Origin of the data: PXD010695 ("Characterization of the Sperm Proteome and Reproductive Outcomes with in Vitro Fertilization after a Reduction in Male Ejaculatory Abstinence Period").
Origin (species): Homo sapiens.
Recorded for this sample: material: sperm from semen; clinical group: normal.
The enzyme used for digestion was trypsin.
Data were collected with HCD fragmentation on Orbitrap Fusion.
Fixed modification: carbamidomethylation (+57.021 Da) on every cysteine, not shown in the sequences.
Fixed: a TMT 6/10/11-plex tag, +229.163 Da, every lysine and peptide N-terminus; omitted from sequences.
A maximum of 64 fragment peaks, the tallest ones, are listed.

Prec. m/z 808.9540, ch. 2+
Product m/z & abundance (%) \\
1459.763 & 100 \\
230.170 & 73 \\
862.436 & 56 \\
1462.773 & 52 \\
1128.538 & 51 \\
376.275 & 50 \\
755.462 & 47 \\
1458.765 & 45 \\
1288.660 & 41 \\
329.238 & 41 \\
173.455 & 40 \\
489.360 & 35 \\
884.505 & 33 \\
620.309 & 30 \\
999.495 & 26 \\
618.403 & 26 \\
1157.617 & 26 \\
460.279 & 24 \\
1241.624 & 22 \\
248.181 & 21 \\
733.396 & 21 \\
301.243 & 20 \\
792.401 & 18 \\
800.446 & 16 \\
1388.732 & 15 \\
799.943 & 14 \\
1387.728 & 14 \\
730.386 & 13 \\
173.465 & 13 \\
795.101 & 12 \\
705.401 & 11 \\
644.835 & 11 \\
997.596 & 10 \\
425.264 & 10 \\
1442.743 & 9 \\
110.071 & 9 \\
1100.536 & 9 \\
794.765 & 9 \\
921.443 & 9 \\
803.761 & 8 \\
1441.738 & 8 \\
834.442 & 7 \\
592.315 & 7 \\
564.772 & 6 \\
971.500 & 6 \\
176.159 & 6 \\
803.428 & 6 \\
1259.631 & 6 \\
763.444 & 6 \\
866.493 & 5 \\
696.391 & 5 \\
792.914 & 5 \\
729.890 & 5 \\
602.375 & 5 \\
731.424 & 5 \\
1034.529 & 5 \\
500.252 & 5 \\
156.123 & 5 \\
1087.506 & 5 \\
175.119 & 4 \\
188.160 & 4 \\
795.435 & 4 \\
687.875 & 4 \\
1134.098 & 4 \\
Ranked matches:
1. VMCIEHEIK: fairly high, 90%
Modifications: only the fixed ones
Formula: C65[13C]8H123N15[15N]2O19S2
Calculated monoisotopic mass: 1615.8832 Da
Precursor error: +6.4 ppm
Matched intensity: 60%
Species: Homo sapiens
Matched peaks:
230.170	whole tag
862.436	b5
1128.538	b7
376.275	y1
755.462	y4
1288.660	y8
329.238	b1
489.360	y2
884.505	y5
620.309	b3
999.495	b6
618.403	y3
1157.617	y7
460.279	b2
1241.624	b8
733.396	b4
301.243	a1
800.446	prec-18^2 13C
799.943	prec-18^2
705.401	a4
644.835	y8^2
997.596	y6
110.071	imm(H)
1100.536	a7
834.442	a5
592.315	a3
564.772	b7^2
971.500	a6
866.493	y5-18
500.252	b6^2